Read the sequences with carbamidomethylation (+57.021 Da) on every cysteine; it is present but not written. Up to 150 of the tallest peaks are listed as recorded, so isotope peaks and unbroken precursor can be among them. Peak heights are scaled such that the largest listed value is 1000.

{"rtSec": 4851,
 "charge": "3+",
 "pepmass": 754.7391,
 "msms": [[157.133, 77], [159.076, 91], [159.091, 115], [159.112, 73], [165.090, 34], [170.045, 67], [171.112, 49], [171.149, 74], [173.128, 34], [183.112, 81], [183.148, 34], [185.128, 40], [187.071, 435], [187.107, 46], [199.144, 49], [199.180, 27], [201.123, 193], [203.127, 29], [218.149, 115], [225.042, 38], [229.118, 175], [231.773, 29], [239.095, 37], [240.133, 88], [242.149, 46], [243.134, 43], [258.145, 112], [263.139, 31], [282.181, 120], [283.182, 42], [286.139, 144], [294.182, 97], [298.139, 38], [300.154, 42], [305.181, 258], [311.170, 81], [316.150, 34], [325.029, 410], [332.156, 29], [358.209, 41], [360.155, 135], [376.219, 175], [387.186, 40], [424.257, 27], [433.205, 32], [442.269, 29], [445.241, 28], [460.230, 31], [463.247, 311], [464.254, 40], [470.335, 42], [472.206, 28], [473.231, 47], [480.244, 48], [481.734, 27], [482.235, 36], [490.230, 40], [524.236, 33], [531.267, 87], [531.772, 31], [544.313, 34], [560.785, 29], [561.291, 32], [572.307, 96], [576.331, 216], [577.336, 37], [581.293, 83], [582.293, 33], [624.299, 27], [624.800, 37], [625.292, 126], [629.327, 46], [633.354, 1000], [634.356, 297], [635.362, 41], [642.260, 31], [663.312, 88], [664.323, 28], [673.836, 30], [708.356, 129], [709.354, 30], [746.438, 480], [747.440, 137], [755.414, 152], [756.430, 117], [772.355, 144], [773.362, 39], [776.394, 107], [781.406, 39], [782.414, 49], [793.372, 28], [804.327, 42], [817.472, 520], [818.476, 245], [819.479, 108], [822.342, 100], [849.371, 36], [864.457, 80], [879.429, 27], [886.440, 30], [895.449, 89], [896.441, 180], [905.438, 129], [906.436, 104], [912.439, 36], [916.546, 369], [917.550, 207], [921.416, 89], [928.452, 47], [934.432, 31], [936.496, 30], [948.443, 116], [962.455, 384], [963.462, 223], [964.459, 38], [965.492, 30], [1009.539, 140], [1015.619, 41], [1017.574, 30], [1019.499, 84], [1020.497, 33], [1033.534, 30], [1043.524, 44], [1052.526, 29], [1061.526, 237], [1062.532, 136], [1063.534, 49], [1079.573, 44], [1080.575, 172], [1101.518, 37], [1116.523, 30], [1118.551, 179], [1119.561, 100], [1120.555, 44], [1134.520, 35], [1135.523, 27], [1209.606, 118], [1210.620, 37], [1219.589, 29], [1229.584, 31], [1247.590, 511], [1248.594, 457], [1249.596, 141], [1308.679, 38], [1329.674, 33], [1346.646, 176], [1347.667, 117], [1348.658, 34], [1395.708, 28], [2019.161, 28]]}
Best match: IPFDVGFEGVGEVVALGLSASAK
Conf.: 0.98
Formula: C104H164N24O32; Monoisotopic mass: 2261.1943 Da; Explained intensity: 65%; Cleavages seen: 19 of 22
Identified fragments: 157.133 int AL-CO, 159.076 int SA, 171.112 int VA, 171.149 int VV-CO, 183.148 a2, 185.128 int AL, 187.071 int EG, 199.144 int VV, 201.123 y2-NH3, 218.149 y2, 229.118 int EV, 240.133 int GLS-H2O, 242.149 int ALG, 258.145 int GLS, 286.139 int EGV, 305.181 y3, 358.209 b3, 360.155 int PFD, 376.219 y4, 433.205 int VGFE, 445.241 y5-H2O, 463.247 y5, 464.254 y5 13C, 473.231 b4, 544.313 a5, 572.307 b5, 576.331 y6, 577.336 y6 13C, 629.327 b6, 633.354 y7, 634.356 y7 13C, 635.362 y7 13C2, 663.312 int PFDVGF, 746.438 y8, 747.440 y8 13C, 776.394 b7, 817.472 y9, 818.476 y9 13C, 819.479 y9 13C2, 905.438 b8, 906.436 b8 13C, 916.546 y10, 917.550 y10 13C, 962.455 b9, 963.462 b9 13C, 964.459 b9 13C2, 1015.619 y11, 1033.534 a10, 1043.524 b10-H2O, 1061.526 b10, 1062.532 b10 13C, 1063.534 b10 13C2, 1118.551 b11, 1119.561 b11 13C, 1120.555 b11 13C2, 1219.589 a12, 1229.584 b12-H2O, 1247.590 b12, 1248.594 b12 13C, 1249.596 b12 13C2, 1346.646 b13
Probably mixed in: WGDAGATYVVESTGVFTTM(ox)EK, 3+, precursor 755.69. Ions: 524.236 y4, 772.355 y6, 822.342 b8, 1116.523 y10

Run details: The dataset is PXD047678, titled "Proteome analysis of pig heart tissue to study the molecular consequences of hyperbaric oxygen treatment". The sample comes from Sus scrofa domesticus. The study asks whether oxygen availability controls OXPHOS enzyme assembly and activity in subsarcolemmal and interfibrillar cardiac mitochondria. Piglets were ventilated under normobaric (control) or hyperbaric hyperoxic (HBO) conditions for 240 min. This dataset is a full tissue proteome of heart tissue, split into a Triton-insoluble myofilament pellet and a soluble supernatant, used to check for general tissue remodeling. Conditions of this sample: material: heart tissue (left ventricle); treatment: control (normobaric ventilation); extract: Triton X-100 insoluble pellet (myofilaments). Proteolysis was carried out with trypsin. The spectra come from Q Exactive, and fragmentation was by HCD.